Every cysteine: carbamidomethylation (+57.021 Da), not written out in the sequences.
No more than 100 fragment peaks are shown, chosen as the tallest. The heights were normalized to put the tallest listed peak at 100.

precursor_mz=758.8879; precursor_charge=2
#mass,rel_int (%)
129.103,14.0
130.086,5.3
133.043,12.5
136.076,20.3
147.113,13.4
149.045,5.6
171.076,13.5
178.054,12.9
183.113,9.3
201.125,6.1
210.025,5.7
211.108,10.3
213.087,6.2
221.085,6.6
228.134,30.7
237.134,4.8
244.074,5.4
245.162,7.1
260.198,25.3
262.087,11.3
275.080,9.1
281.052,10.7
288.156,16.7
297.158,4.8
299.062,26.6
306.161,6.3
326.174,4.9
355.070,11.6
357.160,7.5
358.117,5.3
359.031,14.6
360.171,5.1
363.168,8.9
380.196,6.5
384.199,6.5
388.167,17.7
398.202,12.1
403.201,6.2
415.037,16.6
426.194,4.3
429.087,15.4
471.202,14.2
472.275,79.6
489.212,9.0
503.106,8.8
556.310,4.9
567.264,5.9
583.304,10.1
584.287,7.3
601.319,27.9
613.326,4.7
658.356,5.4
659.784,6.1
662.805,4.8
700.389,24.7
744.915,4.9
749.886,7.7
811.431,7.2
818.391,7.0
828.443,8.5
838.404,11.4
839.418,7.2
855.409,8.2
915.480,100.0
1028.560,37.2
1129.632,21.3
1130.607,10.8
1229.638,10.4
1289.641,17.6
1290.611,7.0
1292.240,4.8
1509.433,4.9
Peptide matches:
1. LNCTISQVEPDIK (confidence 99%)
Mods: only the fixed ones
Calculated monoisotopic mass: 1515.7603 Da
Share of listed intensity explained: 58%
Cleavages seen: 10 of 12
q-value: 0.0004
Source protein: ATP-dependent RNA helicase DDX1 (DDX1, Q92499)
Position in protein: 666-678
Protein's organism: Homo sapiens
Residues whose order the peaks leave open: L1-N2, P10-D11
Peak identities: [(915.480, "y(8)"), (472.275, "y(4)"), (1028.560, "y(9)"), (228.134, "b(2)"), (601.319, "y(5)"), (260.198, "y(2)"), (700.389, "y(6)"), (388.167, "b(3)"), (1289.641, "y(11)"), (471.202, "b(4)-H2O"), (129.103, "y(1)-H2O"), (147.113, "y(1)"), (133.043, "C(cam) immonium"), (262.087, "internal CT"), (211.108, "b(2)-NH3"), (583.304, "y(5)-H2O"), (183.113, "internal IS-H2O"), (275.080, "internal NC"), (489.212, "b(4)"), (828.443, "y(7)"), (749.886, "prec-H2O++"), (584.287, "b(5)-H2O"), (811.431, "y(7)-NH3"), (213.087, "internal PD"), (201.125, "internal IS"), (244.074, "internal CT-H2O"), (130.086, "y(1)-NH3"), (360.171, "a(3)"), (556.310, "y(10)-H2O++"), (326.174, "internal VEP")]

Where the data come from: Sampled organism(s): Homo sapiens. 293T cells expressing HA- or Flag-tagged ZMYND8, ubiquitin and SPOP; anti-HA/anti-Flag agarose pull-down, SDS elution, trypsin digestion; EASY-nLC 1200 reversed-phase nanoLC, Orbitrap Exploris 480, HCD MS/MS, data-dependent acquisition. Sample details: strain: HEK293T; material: cell lysate immunoprecipitate; genotype: overexpression of tagged ZMYND8, ubiquitin and SPOP. Proteolysis was carried out with trypsin. Processing: isotope clusters collapsed and converted to charge 1; other peaks left as measured.